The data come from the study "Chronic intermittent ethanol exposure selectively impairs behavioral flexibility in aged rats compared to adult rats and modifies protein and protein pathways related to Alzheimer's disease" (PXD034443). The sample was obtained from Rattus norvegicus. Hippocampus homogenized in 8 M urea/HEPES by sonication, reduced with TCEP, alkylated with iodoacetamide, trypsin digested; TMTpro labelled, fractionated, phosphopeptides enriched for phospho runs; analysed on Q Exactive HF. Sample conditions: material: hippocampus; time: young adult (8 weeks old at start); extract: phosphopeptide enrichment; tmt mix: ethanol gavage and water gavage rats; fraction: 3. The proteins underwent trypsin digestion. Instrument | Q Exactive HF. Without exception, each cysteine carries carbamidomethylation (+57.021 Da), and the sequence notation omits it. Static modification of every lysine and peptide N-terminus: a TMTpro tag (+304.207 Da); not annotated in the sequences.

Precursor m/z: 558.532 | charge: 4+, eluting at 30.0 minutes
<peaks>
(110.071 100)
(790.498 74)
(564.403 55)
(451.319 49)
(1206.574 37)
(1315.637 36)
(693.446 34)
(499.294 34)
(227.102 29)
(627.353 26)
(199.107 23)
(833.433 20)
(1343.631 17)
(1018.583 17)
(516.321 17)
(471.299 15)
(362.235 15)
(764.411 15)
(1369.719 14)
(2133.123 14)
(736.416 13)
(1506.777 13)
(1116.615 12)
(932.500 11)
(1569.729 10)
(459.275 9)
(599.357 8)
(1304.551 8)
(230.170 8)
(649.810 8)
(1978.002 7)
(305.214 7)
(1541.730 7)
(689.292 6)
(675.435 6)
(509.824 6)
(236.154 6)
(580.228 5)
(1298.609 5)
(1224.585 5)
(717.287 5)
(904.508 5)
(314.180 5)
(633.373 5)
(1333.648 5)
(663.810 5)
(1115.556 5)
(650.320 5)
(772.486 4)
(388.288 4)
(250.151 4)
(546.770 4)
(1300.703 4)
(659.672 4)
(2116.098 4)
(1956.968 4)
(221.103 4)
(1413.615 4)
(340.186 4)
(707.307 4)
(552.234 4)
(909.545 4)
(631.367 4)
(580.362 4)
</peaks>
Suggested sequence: GHQHS[+79.9663]VCNHPELK, 99%
Modified residues: phosphorylation on S5
Elemental formula: C80[13C]14H150N25[15N]4O29PS
Intensity explained: 73%
Bonds covered: 10 of 12
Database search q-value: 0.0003
Precursor neutral mass: 2230.099 Da
Residues the ladder does not order: V6-N8
Peak assignments:
mz,ion
451.319,y1+
564.403,y2+
693.446,y3+
790.498,y4+
1300.703,y8+
362.235,b1+
499.294,b2+
250.151,b2++
627.353,b3+
314.180,b3++
764.411,b4+
1304.551,b8+
675.435,y3-H2O+
772.486,y4-H2O+
909.545,y5-H2O+
1369.719,y9-H3PO4+
1506.777,y10-H3PO4+
833.433,b5-H3PO4+
932.500,b6-H3PO4+
546.770,b7-H3PO4++
1206.574,b8-H3PO4+
1343.631,b9-H3PO4+
1569.729,b11-H3PO4+
471.299,a2+
599.357,a3+
736.416,a4+
199.107,internal-PE-CO
227.102,internal-PE
340.186,internal-PEL
110.071,imm H
305.214,whole tag